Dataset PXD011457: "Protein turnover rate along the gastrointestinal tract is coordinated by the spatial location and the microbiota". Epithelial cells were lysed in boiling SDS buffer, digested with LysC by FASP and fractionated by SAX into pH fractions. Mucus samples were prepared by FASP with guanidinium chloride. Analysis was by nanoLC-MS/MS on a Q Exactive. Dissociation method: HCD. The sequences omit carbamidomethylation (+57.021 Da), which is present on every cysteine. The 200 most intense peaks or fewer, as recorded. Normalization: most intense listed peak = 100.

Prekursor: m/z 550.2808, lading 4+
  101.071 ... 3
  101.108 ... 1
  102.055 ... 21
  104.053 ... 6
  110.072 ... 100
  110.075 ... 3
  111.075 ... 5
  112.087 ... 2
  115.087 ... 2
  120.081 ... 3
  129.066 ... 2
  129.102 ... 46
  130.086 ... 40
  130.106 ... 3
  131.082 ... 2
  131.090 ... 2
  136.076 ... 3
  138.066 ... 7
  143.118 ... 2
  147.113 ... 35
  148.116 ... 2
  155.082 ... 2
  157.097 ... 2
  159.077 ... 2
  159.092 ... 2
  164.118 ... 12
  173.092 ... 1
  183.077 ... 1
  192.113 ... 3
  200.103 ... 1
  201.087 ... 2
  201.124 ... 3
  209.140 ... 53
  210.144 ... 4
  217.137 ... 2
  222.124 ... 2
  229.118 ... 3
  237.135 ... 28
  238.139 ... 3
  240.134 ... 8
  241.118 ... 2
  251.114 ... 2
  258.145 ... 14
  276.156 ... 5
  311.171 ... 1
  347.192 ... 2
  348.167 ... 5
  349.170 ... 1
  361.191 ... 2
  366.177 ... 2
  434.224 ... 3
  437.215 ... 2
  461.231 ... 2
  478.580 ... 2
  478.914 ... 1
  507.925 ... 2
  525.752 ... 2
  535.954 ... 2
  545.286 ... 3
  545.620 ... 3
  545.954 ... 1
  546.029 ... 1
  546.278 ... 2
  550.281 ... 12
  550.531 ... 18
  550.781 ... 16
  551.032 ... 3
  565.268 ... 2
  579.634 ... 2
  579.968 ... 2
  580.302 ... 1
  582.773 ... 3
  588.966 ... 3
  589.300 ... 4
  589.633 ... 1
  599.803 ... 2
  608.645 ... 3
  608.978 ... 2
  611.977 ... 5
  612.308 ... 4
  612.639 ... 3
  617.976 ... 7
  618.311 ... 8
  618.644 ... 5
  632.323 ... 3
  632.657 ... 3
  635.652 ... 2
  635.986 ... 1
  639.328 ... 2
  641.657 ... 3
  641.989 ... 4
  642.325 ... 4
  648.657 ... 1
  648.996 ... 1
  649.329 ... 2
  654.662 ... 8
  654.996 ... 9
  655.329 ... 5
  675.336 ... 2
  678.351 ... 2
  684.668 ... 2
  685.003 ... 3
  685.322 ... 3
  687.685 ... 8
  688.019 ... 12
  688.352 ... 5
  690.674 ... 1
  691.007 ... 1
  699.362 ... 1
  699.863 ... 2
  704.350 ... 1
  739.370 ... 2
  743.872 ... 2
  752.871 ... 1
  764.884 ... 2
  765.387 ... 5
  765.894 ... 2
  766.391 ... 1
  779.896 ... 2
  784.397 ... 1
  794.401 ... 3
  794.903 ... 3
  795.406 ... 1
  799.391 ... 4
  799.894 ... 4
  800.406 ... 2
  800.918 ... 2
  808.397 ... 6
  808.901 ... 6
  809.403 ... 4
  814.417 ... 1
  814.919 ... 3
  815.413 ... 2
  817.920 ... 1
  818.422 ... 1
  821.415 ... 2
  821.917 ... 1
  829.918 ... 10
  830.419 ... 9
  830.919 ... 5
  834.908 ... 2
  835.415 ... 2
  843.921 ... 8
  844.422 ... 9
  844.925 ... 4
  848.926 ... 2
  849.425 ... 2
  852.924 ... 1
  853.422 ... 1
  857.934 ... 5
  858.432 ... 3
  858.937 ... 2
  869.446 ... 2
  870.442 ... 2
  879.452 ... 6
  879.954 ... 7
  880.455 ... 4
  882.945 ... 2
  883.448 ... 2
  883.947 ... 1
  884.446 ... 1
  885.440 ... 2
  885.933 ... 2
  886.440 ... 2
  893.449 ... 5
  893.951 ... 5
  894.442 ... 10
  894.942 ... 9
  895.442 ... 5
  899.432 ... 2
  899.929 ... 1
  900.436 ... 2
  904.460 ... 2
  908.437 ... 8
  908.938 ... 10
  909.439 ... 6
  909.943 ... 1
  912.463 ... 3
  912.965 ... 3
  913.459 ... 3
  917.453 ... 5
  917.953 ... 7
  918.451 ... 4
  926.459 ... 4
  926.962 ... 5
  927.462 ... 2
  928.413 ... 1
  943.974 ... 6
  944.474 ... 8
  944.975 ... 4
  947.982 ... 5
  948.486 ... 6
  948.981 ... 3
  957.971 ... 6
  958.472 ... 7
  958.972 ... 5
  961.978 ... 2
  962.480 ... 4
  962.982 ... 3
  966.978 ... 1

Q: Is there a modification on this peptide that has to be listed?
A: The answer is no.

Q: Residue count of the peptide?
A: 19 amino acid residues.

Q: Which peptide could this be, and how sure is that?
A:
1) HVEAQRAEENIRSLMSAEK - secure

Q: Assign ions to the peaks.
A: 147.11 = y1; 276.16 = y2; 347.19 = y3; 434.22 = y4; 678.35 = y6; 765.39 = y7; 739.37 = y13++; 654.66 = y17+++; 687.69 = y18+++; 237.14 = b2; 366.18 = b3; 437.22 = b4; 565.27 = b5; 361.19 = b6++; 461.23 = b8++; 525.75 = b9++; 582.77 = b10++; 478.58 = b12+++; 545.29 = b14+++; 882.95 = b15++; 588.97 = b15+++; 926.46 = b16++; 617.98 = b16+++; 961.98 = b17++; 641.66 = b17+++; 684.67 = b18+++; 129.10 = y1-H2O; 130.09 = y1-NH3; 258.15 = y2-H2O; 904.46 = y8-NH3; 348.17 = b3-H2O; 704.35 = b6-NH3; 917.45 = b16-H2O++; 917.95 = b16-NH3++; 209.14 = a2; 546.03 = prec-NH3++++; 550.28 = prec++++; 131.08 = int. SA-CO; 159.08 = int. SA; 173.09 = int. EA-CO; 183.08 = int. EA-H2O; 200.10 = int. AQ; 201.09 = int. EA; 201.12 = int. SL; 229.12 = int. VE; 101.07 = immonium Q; 101.11 = immonium K; 102.06 = immonium E; 104.05 = immonium M; 110.07 = immonium H; 112.09 = immonium R-NH3; 111.08 = immonium H M+1; 130.11 = y1-H2O M+1; 131.09 = y1-NH3 M+1; 148.12 = y1 M+1; 210.14 = a2 M+1; 238.14 = b2 M+1; 349.17 = b3-H2O M+1; 478.91 = b12+++ M+1; 545.62 = b14+++ M+1; 545.95 = b14+++ M+2; 546.28 = prec-NH3++++ M+1; 550.53 = prec++++ M+1; 550.78 = prec++++ M+2; 551.03 = prec++++ M+3; 589.30 = b15+++ M+1; 589.63 = b15+++ M+2; 618.31 = b16+++ M+1; 618.64 = b16+++ M+2; 641.99 = b17+++ M+1; 642.33 = b17+++ M+2; 655.00 = y17+++ M+1; 655.33 = y17+++ M+2; 685.00 = b18+++ M+1; 688.02 = y18+++ M+1; 688.35 = y18+++ M+2; 766.39 = y7 M+1; 883.45 = b15++ M+1; 883.95 = b15++ M+2; 884.45 = b15++ M+3; 918.45 = b16-NH3++ M+1; 926.96 = b16++ M+1; 927.46 = b16++ M+2; 962.48 = b17++ M+1; 962.98 = b17++ M+2

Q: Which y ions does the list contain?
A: y1, y2, y3, y4, y6, y7, y13, y17 and y18.

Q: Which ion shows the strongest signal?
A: m/z 110.072 is due to immonium H, that is, the immonium ion of histidine.